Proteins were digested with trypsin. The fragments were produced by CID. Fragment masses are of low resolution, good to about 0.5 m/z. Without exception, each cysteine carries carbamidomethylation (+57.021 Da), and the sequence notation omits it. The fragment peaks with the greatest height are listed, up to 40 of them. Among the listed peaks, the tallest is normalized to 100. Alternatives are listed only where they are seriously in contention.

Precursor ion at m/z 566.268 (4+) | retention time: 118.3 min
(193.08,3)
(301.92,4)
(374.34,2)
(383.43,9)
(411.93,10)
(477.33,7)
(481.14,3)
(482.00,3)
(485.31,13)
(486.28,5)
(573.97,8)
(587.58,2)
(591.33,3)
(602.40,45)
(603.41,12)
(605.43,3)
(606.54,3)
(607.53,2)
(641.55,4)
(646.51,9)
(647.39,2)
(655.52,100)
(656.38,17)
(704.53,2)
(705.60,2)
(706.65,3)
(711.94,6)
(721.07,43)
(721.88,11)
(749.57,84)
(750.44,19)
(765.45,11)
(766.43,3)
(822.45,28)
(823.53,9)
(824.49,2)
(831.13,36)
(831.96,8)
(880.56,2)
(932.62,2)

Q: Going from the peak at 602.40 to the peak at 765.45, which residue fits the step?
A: The gap is 163.05, which matches tyrosine (Y), residue mass 163.06.

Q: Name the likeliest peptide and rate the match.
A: KDERLDMEEYMGYVENLK
Posterior probability: 99%

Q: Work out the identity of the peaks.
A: [(301.92, "y5²⁺"), (374.34, "y3"), (383.43, "y6²⁺"), (411.93, "y7²⁺"), (477.33, "y8²⁺"), (485.31, "y4-H2O"), (573.97, "b9²⁺"), (602.40, "y5"), (603.41, "y5 M+1"), (646.51, "b10-H2O²⁺"), (655.52, "b10²⁺"), (721.07, "b11²⁺"), (749.57, "b12²⁺"), (765.45, "y6"), (766.43, "y6 M+1"), (822.45, "y7"), (823.53, "y7 M+1"), (831.13, "b13²⁺"), (880.56, "b14²⁺")]

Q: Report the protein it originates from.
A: HEPN domain-containing protein (B9G79_14565, A0A1Z3NB55, Bdellovibrio bacteriovorus), residues 100 to 117.

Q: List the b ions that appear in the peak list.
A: b9, b10, b11, b12, b13 and b14.

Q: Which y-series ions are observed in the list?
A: y3, y5, y6, y7 and y8.